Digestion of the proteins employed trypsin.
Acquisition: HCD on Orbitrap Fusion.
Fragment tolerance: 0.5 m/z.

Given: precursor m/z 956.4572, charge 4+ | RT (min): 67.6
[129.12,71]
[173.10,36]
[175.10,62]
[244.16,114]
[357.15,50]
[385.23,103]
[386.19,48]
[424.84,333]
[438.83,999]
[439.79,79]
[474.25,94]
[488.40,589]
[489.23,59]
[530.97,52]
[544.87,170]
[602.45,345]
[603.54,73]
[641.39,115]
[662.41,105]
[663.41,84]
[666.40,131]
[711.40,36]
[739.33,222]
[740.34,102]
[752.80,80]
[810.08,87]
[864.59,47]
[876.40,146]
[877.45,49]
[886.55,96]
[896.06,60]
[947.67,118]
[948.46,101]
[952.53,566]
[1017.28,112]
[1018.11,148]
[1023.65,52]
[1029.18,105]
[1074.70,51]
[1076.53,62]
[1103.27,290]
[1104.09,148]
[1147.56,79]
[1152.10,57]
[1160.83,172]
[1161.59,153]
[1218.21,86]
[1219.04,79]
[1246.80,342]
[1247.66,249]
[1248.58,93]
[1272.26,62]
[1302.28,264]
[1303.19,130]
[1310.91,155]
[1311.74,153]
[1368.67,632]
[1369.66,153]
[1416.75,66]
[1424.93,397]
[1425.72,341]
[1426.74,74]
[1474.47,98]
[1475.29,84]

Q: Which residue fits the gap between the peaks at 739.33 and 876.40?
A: The spacing of 137.07 matches histidine (H), whose residue mass is 137.06.

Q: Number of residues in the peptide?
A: Length: 32 residues.

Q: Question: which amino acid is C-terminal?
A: That is arginine (R).

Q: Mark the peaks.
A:
175.10: y1
662.41: y5
641.39: y10^2
886.55: y14^2
1017.28: y16^2
1074.70: y17^2
1103.27: y18^2
1160.83: y19^2
1218.21: y20^2
1246.80: y21^2
1310.91: y22^2
1424.93: y24^2
1474.47: y25^2
1029.18: y26^3
385.23: b3
739.33: b6
876.40: b7
438.83: b7^2
488.40: b8^2
544.87: b9^2
602.45: b10^2
666.40: b11^2
752.80: b13^2
896.06: b16^2
129.12: a1
357.15: a3
810.08: b14^2 or b21^3
740.34: b6 13C
877.45: b7 13C

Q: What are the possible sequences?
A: RVEPQEHVIDQGDDGDNFYVIDRGQYDIFVQR (confidence 99%)